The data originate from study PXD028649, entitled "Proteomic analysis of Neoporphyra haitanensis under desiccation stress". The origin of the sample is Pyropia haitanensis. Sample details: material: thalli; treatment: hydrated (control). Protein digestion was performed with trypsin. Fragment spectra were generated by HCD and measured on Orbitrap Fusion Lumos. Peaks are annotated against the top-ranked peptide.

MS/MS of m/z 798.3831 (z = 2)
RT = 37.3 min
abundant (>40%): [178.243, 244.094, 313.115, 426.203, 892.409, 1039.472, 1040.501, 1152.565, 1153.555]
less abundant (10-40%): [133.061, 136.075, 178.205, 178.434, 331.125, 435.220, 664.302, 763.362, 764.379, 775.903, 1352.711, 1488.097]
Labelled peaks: y4 = 435.220 | y6 = 664.302 | y7 = 763.362 | y8 = 892.409 | y9 = 1039.472 | y10 = 1152.565 | b2 = 244.094 | b3 = 331.125 | b3-H2O = 313.115 | b4-H2O = 426.203
Sequence: DQSIIFEVNDNSSK
ID confidence: confident, 99%
Next best: none found
Matched intensity: 64% | Cleavages seen: 8 of 13 | Source protein: Phycobiliprotein ApcE (apcE, M9PS01) | Residues: 710-723 | Precursor neutral mass: 1594.752 Da